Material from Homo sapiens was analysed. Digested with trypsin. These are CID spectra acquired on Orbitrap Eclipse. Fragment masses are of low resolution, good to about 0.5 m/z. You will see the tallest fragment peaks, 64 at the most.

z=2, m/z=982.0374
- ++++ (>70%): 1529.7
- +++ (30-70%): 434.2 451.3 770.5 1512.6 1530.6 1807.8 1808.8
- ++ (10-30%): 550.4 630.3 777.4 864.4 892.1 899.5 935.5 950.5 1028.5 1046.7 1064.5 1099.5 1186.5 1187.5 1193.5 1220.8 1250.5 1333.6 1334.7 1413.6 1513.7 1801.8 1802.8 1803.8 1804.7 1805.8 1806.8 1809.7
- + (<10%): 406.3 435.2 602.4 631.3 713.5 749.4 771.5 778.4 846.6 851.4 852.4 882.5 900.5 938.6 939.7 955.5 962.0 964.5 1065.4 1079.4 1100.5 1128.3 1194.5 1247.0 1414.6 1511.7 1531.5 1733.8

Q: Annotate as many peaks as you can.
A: 451.3 y1, 550.4 y2, 713.5 y3, 770.5 y4, 899.5 y5, 1028.5 y6, 1099.5 y7, 1186.5 y8, 1333.6 y9, 1529.7 y11, 434.2 b1, 630.3 b3, 777.4 b4, 864.4 b5, 935.5 b6, 1064.5 b7, 1193.5 b8, 1250.5 b9, 1413.6 b10, 1512.6 b11, 882.5 y5-NH3, 1511.7 y11-H2O, 846.6 b5-H2O, 406.3 a1, 602.4 a3, 749.4 a4, 435.2 b1 M+1, 631.3 b3 M+1, 771.5 y4 M+1, 778.4 b4 M+1, 900.5 y5 M+1, 1065.4 b7 M+1, 1100.5 y7 M+1, 1187.5 y8 M+1, 1194.5 b8 M+1, 1334.7 y9 M+1, 1414.6 b10 M+1, 1513.7 b11 M+1, 1530.6 y11 M+1

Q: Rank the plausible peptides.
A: [TMTpro]-EPVFSAEEGYVK[TMTpro]
ID confidence: near certain

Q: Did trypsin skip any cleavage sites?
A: Count: 0.

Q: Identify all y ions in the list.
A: y1, y2, y3, y4, y5, y6, y7, y8, y9 and y11.